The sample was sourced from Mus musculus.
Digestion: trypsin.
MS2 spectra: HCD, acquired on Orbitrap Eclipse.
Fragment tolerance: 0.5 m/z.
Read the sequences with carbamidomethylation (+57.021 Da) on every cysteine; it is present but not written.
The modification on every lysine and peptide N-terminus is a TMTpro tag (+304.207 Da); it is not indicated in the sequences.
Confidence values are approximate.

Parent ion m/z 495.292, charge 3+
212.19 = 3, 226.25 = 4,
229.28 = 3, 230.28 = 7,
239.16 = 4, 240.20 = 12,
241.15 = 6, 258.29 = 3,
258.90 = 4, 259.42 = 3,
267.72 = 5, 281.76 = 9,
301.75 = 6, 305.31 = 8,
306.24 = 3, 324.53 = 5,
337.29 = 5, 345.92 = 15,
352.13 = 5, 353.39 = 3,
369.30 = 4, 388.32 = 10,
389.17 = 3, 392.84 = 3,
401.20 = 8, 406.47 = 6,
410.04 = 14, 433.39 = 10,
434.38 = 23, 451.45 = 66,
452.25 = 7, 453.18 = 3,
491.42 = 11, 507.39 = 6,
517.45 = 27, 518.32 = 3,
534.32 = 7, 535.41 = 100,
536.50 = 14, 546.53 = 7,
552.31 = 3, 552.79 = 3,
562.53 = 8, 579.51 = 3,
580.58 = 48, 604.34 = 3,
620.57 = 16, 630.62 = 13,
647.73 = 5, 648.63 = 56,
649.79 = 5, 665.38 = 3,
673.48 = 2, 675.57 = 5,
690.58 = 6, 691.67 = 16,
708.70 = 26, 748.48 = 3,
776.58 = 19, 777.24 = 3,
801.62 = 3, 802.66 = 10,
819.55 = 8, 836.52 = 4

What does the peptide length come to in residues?
Its length is 7 residues.

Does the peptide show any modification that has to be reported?
The answer is no.

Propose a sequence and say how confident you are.
1) ETIQQEK	near certain, 98%

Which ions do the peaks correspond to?
a1+ 406.47, y4-H2O++ 410.04, y1-H2O+ 433.39, b1+ 434.38, y1+ 451.45, a2+ 507.39, b2-H2O+ or b6++ 517.45, b2+ 535.41, b2+ M+1 536.50, y2+ 580.58, a3+ 620.57, b3+ 648.63, b3+ M+1 649.79, y3-H2O+ 690.58, y3+ 708.70, b4+ 776.58, y4+ 836.52

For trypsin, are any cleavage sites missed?
Count: 0.

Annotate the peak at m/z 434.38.
The peak at m/z 434.38 is the ion b1+, which here means the first residue (E), charge 1+.